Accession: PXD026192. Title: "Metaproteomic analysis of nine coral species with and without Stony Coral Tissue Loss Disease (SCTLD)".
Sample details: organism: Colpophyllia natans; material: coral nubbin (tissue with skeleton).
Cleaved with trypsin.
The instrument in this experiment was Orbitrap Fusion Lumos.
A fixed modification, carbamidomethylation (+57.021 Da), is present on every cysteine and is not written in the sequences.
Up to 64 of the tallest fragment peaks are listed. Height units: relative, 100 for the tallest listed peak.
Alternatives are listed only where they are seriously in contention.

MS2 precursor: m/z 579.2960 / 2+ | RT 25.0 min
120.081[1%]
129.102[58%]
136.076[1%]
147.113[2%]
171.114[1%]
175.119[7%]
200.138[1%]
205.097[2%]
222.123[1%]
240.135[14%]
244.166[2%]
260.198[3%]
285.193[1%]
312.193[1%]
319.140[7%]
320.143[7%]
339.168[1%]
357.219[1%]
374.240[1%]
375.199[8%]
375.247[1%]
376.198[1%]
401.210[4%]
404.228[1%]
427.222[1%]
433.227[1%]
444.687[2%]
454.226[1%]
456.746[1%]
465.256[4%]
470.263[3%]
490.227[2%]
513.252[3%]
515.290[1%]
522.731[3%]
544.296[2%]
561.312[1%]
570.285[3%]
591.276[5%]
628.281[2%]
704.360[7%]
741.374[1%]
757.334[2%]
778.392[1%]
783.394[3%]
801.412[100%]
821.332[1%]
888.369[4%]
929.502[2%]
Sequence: (+42.01)-GEKPLTDAER (almost certain)
Chemical formula: C48H80N14O19
Calculated mass: 1156.5724 Da
Matched intensity: 53%
Residues the ladder does not order: G1-E2, A8-E9
Annotation: 175.119 is y1, 312.193 is int(PLT), 339.168 is b3-H2O, 375.199 is y3, 401.210 is y7++, 427.222 is int(PLTD), 454.226 is b4, 456.746 is y8-NH3++, 465.256 is y8++, 490.227 is y4, 570.285 is parent-H2O++, 591.276 is y5, 704.360 is y6, 783.394 is b7, 801.412 is y7, 929.502 is y8